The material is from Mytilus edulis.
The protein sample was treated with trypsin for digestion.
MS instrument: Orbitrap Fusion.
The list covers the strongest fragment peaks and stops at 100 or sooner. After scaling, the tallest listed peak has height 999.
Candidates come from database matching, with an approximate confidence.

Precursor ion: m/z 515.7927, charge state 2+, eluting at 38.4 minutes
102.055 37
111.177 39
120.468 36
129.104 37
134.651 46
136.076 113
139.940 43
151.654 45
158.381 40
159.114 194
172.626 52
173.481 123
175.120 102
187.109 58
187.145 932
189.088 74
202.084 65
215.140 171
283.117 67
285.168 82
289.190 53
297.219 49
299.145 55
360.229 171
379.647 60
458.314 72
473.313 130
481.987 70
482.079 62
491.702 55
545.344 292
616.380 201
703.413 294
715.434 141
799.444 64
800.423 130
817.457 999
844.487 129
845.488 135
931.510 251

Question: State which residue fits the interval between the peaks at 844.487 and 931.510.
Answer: The interval measures 87.023 and matches serine (S), residue mass 87.032.

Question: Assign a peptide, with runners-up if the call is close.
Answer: VSEELLAAAK
How sure: 0.99
Alternatives: none found

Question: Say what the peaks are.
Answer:
102.055	Imm-E
129.104	y1-H2O+
159.114	a2+
187.109	b2+
289.190	y3+
360.229	y4+
473.313	y5+
715.434	y7+
844.487	y8+
845.488	y8+ M+1
931.510	y9+

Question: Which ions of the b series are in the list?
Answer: b2.

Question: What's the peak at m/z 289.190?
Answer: Ion: y3+. m/z: 289.190. Corresponds to the last 3 residues (AAK), charge 1+.

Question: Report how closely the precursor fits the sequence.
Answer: Computed m/z 515.7926, giving +0.2 ppm error.